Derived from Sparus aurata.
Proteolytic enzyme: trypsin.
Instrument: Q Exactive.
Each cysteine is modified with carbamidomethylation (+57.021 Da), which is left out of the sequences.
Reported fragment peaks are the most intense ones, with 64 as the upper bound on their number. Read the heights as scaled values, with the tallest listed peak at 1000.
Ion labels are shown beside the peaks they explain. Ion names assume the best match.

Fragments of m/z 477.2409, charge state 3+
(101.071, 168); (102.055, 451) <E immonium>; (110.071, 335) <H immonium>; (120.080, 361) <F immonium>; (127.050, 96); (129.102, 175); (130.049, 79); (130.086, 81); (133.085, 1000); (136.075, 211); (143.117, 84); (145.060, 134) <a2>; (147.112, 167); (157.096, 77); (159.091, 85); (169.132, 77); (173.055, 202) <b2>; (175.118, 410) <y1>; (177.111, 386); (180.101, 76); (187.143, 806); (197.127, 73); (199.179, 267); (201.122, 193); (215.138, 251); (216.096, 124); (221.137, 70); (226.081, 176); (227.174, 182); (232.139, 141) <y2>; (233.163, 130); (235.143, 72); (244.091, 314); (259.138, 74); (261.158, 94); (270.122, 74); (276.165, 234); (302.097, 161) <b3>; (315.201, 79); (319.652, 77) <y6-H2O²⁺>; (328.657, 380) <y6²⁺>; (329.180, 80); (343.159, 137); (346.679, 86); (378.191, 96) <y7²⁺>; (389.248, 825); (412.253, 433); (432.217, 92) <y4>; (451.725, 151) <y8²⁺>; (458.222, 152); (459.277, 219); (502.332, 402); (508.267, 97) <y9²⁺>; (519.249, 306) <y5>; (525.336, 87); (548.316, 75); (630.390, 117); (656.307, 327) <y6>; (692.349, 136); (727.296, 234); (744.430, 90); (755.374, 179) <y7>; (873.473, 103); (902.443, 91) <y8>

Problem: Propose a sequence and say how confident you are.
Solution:
1. DGELLFVHSAEGR	0.99

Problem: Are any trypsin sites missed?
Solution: Zero.

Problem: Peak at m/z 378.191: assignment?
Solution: mz=378.191; ion=y7²⁺; description=the last 7 residues (VHSAEGR), charge 2+

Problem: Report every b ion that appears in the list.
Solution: b2 and b3.